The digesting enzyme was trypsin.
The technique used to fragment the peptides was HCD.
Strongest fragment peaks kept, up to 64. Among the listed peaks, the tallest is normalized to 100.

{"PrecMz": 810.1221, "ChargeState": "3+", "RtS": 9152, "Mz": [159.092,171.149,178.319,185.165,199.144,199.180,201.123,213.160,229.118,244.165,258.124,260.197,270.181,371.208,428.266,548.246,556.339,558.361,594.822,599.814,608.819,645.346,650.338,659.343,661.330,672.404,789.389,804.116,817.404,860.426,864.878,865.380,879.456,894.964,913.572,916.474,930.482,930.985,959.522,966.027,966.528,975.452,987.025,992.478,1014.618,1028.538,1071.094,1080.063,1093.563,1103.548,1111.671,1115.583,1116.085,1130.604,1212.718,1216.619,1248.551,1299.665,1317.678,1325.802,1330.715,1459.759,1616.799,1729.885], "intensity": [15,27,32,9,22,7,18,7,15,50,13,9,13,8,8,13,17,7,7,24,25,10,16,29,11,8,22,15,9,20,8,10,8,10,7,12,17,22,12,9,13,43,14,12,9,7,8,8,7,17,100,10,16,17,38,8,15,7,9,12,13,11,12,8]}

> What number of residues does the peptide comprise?
The peptide is 21 residues long.

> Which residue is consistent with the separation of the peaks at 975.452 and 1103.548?
The peaks are 128.096 apart, matching lysine (K) with residue mass 128.095.

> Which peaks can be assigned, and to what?
260.197 is y2 +LK, 558.361 is y5 +NAL, 913.572 is y8 +ELL, 1014.618 is y9 +T, 1111.671 is y10 +P, 556.339 is y10^2+, 1212.718 is y11 +T, 1325.802 is y12 +L, 548.246 is b4, 661.330 is b5 +I, 789.389 is b6 +Q, 860.426 is b7 +A, 975.452 is b8 +D, 1103.548 is b9 +K, 608.819 is b10^2+ +L, 1317.678 is b11 +T, 659.343 is b11^2+, 879.456 is b15^2+, 1028.538 is b18^2+ +LNA, 599.814 is b10-H2O^2+, 1299.665 is b11-H2O, 650.338 is b11-H2O^2+, 804.116 is prec-H2O^3+, 201.123 is int(DI-CO), 229.118 is int(DI)

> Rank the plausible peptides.
ERFDIQADKLTPTELLNALLK
ID confidence: 0.98
Likely also present: VVAWLASEIESLTLVDTNKDPK [z=3] - 199.144 is b2, 244.165 is y2, 270.181 is b3, 817.404 is y7, 916.474 is y8, 1130.604 is y10, 1330.715 is y12, 1459.759 is y13